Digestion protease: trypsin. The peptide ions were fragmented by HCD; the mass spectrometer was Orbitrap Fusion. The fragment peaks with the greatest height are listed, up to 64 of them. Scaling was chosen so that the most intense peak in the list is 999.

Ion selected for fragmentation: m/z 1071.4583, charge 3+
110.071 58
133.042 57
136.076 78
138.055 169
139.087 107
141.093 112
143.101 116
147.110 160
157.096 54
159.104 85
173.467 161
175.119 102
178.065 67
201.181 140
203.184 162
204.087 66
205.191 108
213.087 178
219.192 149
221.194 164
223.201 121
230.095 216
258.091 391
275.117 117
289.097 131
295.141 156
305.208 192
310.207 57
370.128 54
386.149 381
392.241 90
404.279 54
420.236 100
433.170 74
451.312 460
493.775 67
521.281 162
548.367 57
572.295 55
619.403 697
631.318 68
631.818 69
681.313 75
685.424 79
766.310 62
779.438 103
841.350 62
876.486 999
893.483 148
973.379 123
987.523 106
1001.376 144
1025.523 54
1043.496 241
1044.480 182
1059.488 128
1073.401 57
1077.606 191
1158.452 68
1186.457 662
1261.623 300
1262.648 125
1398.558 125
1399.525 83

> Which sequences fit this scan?
[+304.2054]-SEC[+57.0215]C[+57.0215]C[+57.0215]ANPDYGFGEPC[+57.0215]QPC[+57.0215]PAK[+304.2054]
Certainty: 0.99
Next best: n/a

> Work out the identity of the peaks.
876.486,y5
619.403,y3
1186.457,b7
451.312,y1
258.091,int(PC[+57.0215])
386.149,int(PC[+57.0215]Q)
1261.623,y8
230.095,int(PC[+57.0215]-CO)
213.087,int(PD)
521.281,b2
1001.376,b5
289.097,int(C[+57.0215]Q)
1398.558,b9
973.379,a5
987.523,y6-NH3
779.438,y4
392.241,b1
136.076,Y immonium
681.313,b3
433.170,int(PDYG)
631.818,y8²⁺ M+1
631.318,y8²⁺
1158.452,a7
841.350,b4
133.042,C(cam) immonium
310.207,y3²⁺

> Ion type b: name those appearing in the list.
b1, b2, b3, b4, b5, b7 and b9.